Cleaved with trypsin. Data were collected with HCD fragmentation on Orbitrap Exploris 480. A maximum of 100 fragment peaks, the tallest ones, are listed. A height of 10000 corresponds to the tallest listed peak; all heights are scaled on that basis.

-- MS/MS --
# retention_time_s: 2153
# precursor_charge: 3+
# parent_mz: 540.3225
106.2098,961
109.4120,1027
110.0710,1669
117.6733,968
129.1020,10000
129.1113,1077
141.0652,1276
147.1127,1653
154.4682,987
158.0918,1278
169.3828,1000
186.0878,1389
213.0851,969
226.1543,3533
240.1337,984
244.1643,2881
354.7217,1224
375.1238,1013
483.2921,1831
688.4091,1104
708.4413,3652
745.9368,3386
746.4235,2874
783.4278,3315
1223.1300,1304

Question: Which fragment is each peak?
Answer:
m/z 129.10: y1-H2O
m/z 708.44: y7
m/z 226.15: b2
m/z 745.94: y14++
m/z 783.43: b7
m/z 244.16: y2
m/z 483.29: y5
m/z 147.11: y1
m/z 354.72: y7++
m/z 688.41: b13++
m/z 240.13: PAA internal

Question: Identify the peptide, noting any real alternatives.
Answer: KPETVVEKPKPAAPK (very strong, 99%)

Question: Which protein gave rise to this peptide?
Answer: Outer membrane protein (pRL110591, Q1M5E5, Rhizobium johnstonii), residues 227 to 241 (shared; other genes: 8).